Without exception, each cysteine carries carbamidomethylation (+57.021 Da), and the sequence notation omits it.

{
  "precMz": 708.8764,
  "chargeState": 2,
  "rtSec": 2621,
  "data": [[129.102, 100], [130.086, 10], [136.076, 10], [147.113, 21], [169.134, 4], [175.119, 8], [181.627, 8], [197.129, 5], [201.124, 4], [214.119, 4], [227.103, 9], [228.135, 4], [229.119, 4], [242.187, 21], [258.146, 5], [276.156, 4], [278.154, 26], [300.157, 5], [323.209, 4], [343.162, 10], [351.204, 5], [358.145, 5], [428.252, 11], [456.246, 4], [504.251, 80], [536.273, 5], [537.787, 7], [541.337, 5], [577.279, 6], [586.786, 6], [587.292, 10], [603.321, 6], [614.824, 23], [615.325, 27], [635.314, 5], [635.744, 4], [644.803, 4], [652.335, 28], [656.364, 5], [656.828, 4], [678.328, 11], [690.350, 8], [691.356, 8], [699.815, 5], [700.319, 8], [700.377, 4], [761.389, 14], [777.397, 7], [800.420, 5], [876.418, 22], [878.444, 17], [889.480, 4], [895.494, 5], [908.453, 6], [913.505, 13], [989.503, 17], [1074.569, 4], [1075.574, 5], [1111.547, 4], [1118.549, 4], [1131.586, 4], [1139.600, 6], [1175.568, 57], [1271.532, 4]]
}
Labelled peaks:
147.11,y1
278.15,y2
504.25,y4
603.32,y5
690.35,y6
761.39,y7
876.42,y8
989.50,y9
1118.55,y10
1175.57,y11
652.34,y12^2+
242.19,b2
428.25,b4
541.34,b5
656.36,b6
913.51,b9
1139.60,b11
129.10,y1-18
130.09,y1-17
895.49,b9-18
169.13,int(VP-28)
197.13,int(VP)
201.12,int(ID-28)
227.10,int(PE)
229.12,int(ID)
258.15,int(ASV)
300.16,int(GEI)
358.15,int(PEM)
Shortlist:
* LKGEIDASVPEMK, very high, 99%
Chemical formula: C61H105N15O21S
Calculated monoisotopic mass: 1415.7330 Da
Intensity explained: 66%
Bonds covered: 11 of 12
From protein: Neuroblast differentiation-associated protein AHNAK isoform X20 (Ahnak, A0A9J7GVT0)
Residues: 1919-1931
Measured neutral mass: 1415.738 Da

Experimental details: The origin of the sample is Cricetulus griseus. Recorded for this sample: strain: CHO-K1GS (non-antibody producing); material: cell pellet; medium: CD FortiCHO with 4 mM L-glutamine; treatment: cycloheximide before harvest; dose: 100 µg/ml for 5 min; time: 96 h (exponential phase). Proteins were subjected to digestion with trypsin. Note that the data were acquired on Orbitrap Eclipse with HCD fragmentation.